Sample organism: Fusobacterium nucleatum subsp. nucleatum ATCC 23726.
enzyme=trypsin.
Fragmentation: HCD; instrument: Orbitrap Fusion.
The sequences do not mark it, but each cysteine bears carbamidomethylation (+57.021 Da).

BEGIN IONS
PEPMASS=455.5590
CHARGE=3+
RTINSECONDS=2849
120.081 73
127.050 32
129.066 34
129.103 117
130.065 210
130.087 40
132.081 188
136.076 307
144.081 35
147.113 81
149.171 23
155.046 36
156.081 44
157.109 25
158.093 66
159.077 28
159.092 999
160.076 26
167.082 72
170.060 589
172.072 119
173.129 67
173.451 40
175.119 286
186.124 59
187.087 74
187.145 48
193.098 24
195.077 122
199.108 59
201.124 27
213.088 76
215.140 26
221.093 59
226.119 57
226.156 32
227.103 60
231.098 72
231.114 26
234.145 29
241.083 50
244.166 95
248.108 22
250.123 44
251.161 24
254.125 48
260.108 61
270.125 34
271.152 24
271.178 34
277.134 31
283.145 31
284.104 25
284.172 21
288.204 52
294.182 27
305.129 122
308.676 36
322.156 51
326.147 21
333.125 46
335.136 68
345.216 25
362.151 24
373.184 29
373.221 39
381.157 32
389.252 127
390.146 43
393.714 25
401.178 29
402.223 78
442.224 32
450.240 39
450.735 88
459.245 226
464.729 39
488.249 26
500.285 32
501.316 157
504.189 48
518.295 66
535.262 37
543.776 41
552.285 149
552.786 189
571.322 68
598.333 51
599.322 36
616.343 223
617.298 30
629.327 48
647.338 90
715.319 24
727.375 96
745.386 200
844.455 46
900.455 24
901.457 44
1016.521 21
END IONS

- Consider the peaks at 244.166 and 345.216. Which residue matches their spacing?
  The two peaks differ by 101.050; this matches threonine (T), residue mass 101.048.

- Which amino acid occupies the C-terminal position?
  That is lysine (K).

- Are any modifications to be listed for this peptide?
  Yes; deamidation on N7.

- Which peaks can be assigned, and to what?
  y1 +K 147.113 | y2 +P 244.166 | y3 +T 345.216 | y4 +R 501.316 | y4++ 251.161 | y5 +N(deam) 616.343 | y5++ 308.676 | y6 +E 745.386 | y7 +V 844.455 | y1-H2O 129.103 | y1-NH3 130.087 | y2-H2O 226.156 | y5-H2O 598.333 | y5-NH3 599.322 | y6-H2O 727.375 | b4-NH3 504.189 | a2 322.156 | internal YGN 335.136 | internal N(deam)RT 373.184 | internal EN(deam)R 401.178 | Imm-Y 136.076 | Imm-W 159.092

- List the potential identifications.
  WYGNVEN(deam)RTPK
ID confidence: 99%